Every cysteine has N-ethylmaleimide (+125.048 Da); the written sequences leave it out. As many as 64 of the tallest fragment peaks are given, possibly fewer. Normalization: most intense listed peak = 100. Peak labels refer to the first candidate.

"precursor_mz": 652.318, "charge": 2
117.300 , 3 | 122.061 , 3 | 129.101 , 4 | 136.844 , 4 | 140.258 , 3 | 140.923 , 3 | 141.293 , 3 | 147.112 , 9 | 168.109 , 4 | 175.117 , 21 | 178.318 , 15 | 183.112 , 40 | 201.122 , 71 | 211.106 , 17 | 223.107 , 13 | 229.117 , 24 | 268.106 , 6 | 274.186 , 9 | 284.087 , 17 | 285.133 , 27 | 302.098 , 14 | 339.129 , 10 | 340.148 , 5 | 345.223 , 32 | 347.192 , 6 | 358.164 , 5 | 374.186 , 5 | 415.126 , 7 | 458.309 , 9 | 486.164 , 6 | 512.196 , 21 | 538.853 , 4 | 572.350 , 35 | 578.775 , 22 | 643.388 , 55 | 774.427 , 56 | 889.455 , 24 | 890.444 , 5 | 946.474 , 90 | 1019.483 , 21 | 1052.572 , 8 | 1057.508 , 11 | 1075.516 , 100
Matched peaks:
175.117: y1
201.122: a2
211.106: b2-H2O
229.117: b2
274.186: y2
284.087: int. EGD-H2O
302.098: int. EGD
340.148: b3-H2O
345.223: y3
358.164: b3
458.309: y4
512.196: b5-H2O
572.350: y5
643.388: y6
774.427: y7
889.455: y8
946.474: y9
1057.508: y10-H2O
1075.516: y10
Best hit: EVEGDMANIAVR, 99%
Formula: C53H90N16O20S; Calculated mass: 1302.6238 Da; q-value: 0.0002

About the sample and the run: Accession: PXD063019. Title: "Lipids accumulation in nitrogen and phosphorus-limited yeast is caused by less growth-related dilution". The study covers Yarrowia lipolytica and Rhodotorula toruloides. The sample: strain: IFO0880; material: cells; method: label-free data-dependent acquisition, Orbitrap Fusion Lumos. The sample was digested using trypsin. The spectra were recorded with HCD fragmentation.